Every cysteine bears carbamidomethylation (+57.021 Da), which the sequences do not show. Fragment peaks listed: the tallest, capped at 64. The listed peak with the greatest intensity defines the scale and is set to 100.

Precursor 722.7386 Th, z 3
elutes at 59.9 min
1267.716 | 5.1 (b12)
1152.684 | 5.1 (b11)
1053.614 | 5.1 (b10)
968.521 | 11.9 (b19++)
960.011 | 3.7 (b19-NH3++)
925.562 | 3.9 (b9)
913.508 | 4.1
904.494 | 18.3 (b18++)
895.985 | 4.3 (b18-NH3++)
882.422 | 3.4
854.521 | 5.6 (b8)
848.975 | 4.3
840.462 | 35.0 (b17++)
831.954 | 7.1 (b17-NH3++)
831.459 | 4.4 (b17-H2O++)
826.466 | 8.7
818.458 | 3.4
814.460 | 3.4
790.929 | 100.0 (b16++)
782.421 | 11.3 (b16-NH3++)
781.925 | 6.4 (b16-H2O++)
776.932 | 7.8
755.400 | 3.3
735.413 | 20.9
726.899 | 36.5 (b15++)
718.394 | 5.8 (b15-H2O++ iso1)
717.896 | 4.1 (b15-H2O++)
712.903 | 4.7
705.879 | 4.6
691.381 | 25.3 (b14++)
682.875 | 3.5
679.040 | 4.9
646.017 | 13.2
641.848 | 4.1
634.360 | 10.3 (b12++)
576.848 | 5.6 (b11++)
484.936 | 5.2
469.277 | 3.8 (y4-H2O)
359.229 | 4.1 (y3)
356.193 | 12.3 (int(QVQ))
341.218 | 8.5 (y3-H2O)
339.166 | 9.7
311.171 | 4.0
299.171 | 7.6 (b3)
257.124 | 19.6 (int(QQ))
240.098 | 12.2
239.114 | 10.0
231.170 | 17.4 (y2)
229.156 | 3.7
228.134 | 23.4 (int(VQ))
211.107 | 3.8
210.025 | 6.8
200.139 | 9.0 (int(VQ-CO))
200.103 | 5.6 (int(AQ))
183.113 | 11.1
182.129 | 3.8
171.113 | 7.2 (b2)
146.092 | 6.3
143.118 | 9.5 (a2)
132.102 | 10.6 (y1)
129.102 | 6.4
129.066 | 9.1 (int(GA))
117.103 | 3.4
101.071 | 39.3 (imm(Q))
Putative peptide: AVQTKRVAAQVDGGAQVQQVL
Posterior probability: 99%
Theoretical neutral mass: 2165.1917 Da | Error: +1.1 ppm | Matched intensity: 74% | Cleavages seen: 14 of 20 | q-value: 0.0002 | Observed mass: 2165.194 Da

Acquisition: Source organism: Homo sapiens. Experimental condition: material: prefrontal cortex, sarkosyl-insoluble filament extract; clinical group: FTLD-TDP type C; extract: sarkosyl-insoluble, chymotrypsin digest; fraction: 3. Peptides were produced with chymotrypsin as the protease. Instrument: Q Exactive Plus, HCD.